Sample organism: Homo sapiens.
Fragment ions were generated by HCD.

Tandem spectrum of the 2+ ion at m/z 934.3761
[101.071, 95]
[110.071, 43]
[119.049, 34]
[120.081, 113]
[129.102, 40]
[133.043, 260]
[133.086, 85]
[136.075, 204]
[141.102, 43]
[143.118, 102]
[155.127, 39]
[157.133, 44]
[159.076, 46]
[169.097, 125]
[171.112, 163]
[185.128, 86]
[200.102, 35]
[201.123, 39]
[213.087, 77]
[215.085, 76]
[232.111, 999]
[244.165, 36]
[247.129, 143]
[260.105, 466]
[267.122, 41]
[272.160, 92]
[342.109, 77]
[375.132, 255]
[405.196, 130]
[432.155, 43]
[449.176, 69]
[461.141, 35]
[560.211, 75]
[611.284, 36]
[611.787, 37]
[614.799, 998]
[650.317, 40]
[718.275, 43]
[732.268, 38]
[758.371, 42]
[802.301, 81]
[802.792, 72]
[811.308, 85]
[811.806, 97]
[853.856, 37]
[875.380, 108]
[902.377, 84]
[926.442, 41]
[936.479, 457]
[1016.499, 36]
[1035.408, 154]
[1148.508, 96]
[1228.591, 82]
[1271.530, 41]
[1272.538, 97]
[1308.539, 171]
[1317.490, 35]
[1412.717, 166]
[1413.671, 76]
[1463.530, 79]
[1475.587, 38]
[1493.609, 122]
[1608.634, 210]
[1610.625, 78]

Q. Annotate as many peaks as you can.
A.
mz,ion
247.129,y2 +LD
405.196,y4 +TG
875.380,y8
1035.408,y9 +C(+57.02)
1148.508,y10 +I
1308.539,y11 +C(+57.02)
1493.609,y13 +GQ
1608.634,y14 +D
260.105,b2 +C(+57.02)V
375.132,b3 +D
432.155,b4 +G
560.211,b5 +Q
1463.530,b12
732.268,b12^2
811.308,b14^2 +TG
1475.587,y13-H2O
802.301,b14-H2O^2
802.792,b14-NH3^2
133.043,a1
232.111,a2
143.118,int GL-CO
159.076,int TG
171.112,int GL
272.160,int TGL
461.141,int DGQC(+57.02)
101.071,imm Q
110.071,imm H
120.081,imm F
811.806,b14^2+i

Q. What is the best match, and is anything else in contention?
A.
* C(+57.02)VDGQC(+57.02)IC(+57.02)HEGFTGLD (confidence 99%)

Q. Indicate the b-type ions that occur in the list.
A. b2, b3, b4, b5, b12 and b14.

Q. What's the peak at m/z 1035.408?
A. m/z 1035.408 is due to y9, that is, the last 9 residues (CHEGFTGLD), charge 1+.

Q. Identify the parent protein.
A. Tenascin (TNC, P24821), residues 573 to 588.

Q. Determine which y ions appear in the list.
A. y2, y4, y8, y9, y10, y11, y13 and y14.